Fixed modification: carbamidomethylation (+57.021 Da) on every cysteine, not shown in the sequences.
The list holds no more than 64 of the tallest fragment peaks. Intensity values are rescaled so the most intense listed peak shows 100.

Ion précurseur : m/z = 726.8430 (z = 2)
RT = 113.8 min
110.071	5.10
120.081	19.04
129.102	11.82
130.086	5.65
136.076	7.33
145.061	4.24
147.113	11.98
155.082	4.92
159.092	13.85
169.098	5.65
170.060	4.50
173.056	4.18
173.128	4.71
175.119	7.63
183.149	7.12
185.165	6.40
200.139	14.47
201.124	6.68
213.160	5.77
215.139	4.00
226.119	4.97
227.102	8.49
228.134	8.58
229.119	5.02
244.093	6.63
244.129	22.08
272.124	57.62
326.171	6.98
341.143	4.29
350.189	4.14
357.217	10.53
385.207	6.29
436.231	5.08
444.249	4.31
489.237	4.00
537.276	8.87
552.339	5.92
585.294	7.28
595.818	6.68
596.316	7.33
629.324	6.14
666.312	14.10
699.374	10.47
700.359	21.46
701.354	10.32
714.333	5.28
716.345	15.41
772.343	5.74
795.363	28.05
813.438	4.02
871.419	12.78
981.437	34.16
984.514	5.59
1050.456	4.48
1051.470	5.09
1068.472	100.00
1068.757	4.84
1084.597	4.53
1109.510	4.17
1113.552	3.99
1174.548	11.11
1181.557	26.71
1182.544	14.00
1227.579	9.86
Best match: N[+0.9840]GVISWEETFNR [98%]
Chemical formula: C64H93N17O22 | Intensity explained: 53% | Stretches of unproven order: N1-G2, F10-N11
What each peak is: y8 = 1068.472, b3 = 272.124, y7 = 981.437, y6 = 795.363, y9 = 1181.557, a3 = 244.129, imm(F) = 120.081, y5 = 666.312, imm(W) = 159.092, y4 = 537.276, y1 = 175.119, internal IS = 201.124, internal VI-CO = 185.165, b4 = 385.207, internal VI = 213.160, y3 = 436.231, internal IS-CO = 173.128, y8-H2O = 1050.456, a2 = 145.061, b2 = 173.056

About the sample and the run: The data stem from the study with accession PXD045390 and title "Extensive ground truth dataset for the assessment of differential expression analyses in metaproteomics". Protein digestion was performed with trypsin. How were the spectra acquired? On Orbitrap Exploris 480, using HCD.